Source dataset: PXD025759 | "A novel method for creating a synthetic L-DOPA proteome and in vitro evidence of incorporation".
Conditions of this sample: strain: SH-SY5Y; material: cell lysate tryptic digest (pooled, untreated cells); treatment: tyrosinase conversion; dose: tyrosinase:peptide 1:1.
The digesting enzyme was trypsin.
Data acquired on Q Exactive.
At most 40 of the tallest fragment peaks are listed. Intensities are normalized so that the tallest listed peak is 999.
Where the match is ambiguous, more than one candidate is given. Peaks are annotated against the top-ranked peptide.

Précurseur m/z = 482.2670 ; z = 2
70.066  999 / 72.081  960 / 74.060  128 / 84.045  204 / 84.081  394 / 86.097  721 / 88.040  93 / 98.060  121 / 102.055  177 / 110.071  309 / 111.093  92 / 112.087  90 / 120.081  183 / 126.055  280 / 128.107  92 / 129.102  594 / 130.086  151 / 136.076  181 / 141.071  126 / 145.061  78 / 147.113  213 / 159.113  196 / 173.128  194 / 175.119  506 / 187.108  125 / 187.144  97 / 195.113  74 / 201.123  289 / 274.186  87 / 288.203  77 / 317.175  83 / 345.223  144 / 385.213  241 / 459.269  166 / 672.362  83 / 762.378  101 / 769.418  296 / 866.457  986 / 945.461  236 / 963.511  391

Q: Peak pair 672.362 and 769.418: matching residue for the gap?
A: The peaks are 97.056 apart, matching proline (P) with residue mass 97.053.

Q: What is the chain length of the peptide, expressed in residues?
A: Its length is 9 residues.

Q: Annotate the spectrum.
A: 175.119 (y1), 288.203 (y2), 672.362 (y6), 769.418 (y7), 385.213 (y7^2), 195.113 (b2), 70.066 (imm. P), 84.045 (imm. E-H2O), 86.097 (imm. L/I), 102.055 (imm. E), 112.087 (imm. R-NH3)

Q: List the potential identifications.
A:
- PPPSAEPLR | 98%

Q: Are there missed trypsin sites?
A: None.

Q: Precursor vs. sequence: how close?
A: theoretical_mz=482.2665; error=+1.0 ppm.